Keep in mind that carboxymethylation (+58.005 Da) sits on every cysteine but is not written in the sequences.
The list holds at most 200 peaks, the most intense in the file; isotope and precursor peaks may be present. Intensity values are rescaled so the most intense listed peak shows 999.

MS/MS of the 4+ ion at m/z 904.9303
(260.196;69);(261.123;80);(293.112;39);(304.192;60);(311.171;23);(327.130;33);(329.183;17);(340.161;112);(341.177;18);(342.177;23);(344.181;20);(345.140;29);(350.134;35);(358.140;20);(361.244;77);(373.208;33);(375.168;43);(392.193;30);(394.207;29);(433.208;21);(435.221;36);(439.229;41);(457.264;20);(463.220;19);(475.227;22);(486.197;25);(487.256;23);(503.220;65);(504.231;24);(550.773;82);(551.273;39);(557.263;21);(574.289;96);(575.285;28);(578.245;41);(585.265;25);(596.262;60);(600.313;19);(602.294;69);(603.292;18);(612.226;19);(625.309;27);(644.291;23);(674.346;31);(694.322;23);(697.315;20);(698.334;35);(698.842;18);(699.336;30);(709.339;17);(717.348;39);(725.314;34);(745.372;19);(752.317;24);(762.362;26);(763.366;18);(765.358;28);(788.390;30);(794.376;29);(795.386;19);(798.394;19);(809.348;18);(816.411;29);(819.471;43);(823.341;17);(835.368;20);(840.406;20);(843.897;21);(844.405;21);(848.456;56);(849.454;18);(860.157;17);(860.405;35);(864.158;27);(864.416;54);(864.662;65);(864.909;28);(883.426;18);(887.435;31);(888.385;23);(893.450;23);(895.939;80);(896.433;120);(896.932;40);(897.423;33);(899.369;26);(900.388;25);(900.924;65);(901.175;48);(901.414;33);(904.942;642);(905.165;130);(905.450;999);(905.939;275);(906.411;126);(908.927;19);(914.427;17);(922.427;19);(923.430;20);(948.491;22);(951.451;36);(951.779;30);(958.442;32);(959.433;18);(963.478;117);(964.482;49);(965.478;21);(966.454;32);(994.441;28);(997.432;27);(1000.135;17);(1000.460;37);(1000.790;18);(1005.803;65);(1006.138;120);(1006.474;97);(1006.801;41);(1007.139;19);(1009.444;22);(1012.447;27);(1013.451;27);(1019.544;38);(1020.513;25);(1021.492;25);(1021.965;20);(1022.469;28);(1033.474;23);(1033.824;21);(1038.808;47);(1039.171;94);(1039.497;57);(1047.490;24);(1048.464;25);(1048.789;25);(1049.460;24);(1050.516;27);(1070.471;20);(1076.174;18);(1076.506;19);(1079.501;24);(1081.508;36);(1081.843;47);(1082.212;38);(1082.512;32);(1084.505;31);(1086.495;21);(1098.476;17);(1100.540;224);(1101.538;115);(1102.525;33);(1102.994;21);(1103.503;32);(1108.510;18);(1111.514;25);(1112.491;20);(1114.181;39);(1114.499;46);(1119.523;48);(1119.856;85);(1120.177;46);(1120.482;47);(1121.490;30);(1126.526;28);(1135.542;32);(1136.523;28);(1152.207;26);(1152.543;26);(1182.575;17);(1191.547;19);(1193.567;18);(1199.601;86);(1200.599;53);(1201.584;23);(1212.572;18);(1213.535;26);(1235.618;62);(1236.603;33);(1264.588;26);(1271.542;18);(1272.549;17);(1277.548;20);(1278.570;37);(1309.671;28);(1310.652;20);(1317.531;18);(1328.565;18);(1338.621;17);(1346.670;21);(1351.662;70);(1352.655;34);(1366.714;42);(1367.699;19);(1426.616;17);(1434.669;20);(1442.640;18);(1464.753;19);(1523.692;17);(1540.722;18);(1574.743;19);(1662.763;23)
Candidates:
  YPNQVYYRPVDQYNNQNNFVHDCVNITIK (prob. 99%)
Modified residues: only the fixed ones
Calculated mass: 3615.6841 Da
Share of listed intensity explained: 33%
Cleavages seen: 20 of 28
Residues the ladder does not order: Y7-R8, P9-D11, N15-Q16, C23-N25, I28-K29
Fragment ions:
y2 +IK	260.196
y3 +T	361.244
y7	848.456
y8 +D	963.478
y9 +H	1100.540
y9++	550.773
y10 +V	1199.601
y10++	600.313
y11 +F	1346.670
y13 +NN	1574.743
y15++ +NQ	908.927
y17++ +YN	1047.490
y18++ +Q	1111.514
y23+++	951.451
y24+++ +Y	1005.803
y25+++ +V	1038.808
y26+++ +Q	1081.508
y27+++ +N	1119.523
y28++++ +P	864.158
b2 +YP	261.123
b3 +N	375.168
b4 +Q	503.220
b5 +V	602.294
b6 +Y	765.358
b8 +YR	1084.505
b11++ +PVD	698.334
b12++ +Q	762.362
b13++ +Y	843.897
b14++ +N	900.924
b16++ +NQ	1021.965
b25+++	1048.464
y10-NH3	1182.575
y18-H2O++	1102.525
y18-NH3++	1102.994
b3-NH3	358.140
b4-NH3	486.197
b5-NH3	585.265
b13-NH3++	835.368
b17-NH3++	1070.471
a4	475.227
NIT-H2O internal	311.171
NIT internal	329.183
PNQ internal	340.161
NQV internal	342.177
PNQV internal	439.229
y9++ iso1	551.273
b11++ iso1	698.842
b13++ iso1	844.405
y7 iso1	849.454
y28++++ iso1	864.416
y28++++ iso2	864.662
y28++++ iso3	864.909
y23+++ iso1	951.779
y8 iso1	964.482
y8 iso2	965.478
y24+++ iso1	1006.138
y24+++ iso2	1006.474
y24+++ iso3	1006.801
b16++ iso1	1022.469
y26+++ iso1	1081.843
y9 iso1	1101.538
y18-NH3++ iso1	1103.503
y27+++ iso1	1119.856
y10 iso1	1200.599

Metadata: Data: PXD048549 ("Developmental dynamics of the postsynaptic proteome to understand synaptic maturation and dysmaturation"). The study covers Callithrix jacchus and Mus musculus. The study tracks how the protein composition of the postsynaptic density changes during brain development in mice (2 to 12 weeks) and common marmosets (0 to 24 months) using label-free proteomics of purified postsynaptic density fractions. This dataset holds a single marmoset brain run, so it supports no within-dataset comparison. Sample conditions: health: normal; time: adult; extract: postsynaptic density fraction. Protein digestion was performed with trypsin. For these measurements the instrument was Q Exactive HF-X and fragmentation was done by HCD.